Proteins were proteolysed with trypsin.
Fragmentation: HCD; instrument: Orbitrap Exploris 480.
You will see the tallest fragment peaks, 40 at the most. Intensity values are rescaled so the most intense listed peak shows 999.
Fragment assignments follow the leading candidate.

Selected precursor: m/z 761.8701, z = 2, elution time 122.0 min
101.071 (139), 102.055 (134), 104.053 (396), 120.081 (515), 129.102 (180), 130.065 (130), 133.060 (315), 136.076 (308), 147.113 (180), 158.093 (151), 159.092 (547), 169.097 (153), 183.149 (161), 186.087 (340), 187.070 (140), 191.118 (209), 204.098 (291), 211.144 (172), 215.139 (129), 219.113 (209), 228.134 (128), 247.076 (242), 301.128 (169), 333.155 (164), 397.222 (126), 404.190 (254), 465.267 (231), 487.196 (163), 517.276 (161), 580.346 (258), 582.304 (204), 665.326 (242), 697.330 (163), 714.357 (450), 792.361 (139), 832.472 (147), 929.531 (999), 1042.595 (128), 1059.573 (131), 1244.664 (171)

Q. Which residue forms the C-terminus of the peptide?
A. Residue: asparagine (N).

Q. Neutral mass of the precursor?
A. M = (m/z − 1.00728) × 2 = 1521.726 Da.

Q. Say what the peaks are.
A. 133.060 y1 +N, 204.098 y2 +A, 714.357 y6, 219.113 b2 +FA, 333.155 b3 +N, 404.190 b4 +A, 517.276 b5 +L, 186.087 y2-H2O, 187.070 y2-NH3, 487.196 y4-NH3, 697.330 y6-NH3, 792.361 b7-NH3, 191.118 a2, 183.149 int PL-CO, 211.144 int PL, 301.128 int WN, 397.222 int PLW, 582.304 int PLWNA, 102.055 immonium E, 120.081 immonium F, 136.076 immonium Y, 159.092 immonium W

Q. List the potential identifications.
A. FANALYEPLWNAN, very high, 99%

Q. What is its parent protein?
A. Glucose-6-phosphate 1-dehydrogenase (zwf1, Q1MLA6, Rhizobium johnstonii), residues 195 to 207; number of other genes with the same peptide: 1.

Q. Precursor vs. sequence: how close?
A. That is an error of +0.3 ppm, since the calculated m/z is 761.8699.